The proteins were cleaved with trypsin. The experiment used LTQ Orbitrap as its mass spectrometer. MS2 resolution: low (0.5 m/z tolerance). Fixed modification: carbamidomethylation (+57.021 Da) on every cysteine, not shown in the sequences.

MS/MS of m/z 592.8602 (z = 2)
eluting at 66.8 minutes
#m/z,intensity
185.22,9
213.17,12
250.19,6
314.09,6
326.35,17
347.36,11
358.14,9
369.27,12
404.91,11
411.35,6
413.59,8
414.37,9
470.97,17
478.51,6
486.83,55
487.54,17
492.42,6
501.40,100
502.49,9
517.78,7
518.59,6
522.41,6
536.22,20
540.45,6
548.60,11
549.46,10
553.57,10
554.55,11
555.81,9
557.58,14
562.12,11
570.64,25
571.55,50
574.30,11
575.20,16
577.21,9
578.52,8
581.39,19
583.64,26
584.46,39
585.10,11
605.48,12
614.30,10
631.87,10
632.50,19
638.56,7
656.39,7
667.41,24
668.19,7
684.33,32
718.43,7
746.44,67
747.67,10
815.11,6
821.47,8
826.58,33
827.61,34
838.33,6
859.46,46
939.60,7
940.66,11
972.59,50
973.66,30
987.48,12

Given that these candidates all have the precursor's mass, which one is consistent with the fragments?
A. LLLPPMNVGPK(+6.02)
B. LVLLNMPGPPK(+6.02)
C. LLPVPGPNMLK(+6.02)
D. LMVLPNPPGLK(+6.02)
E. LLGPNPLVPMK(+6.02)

LVLLNMPGPPK(+6.02), listed as B.

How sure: 0.99
Interpreted peaks:
ion	m/z
y2	250.19
y3	347.36
y5	501.40
y6	632.50
y7	746.44
y8	859.46
y9	972.59
y9^2+	486.83
b2	213.17
b3	326.35
b5	553.57
b6	684.33
b8	838.33
b6-NH3	667.41
b8-NH3	821.47
a2	185.22
a4	411.35
a6	656.39
y5 isotope	502.49
y9 isotope	973.66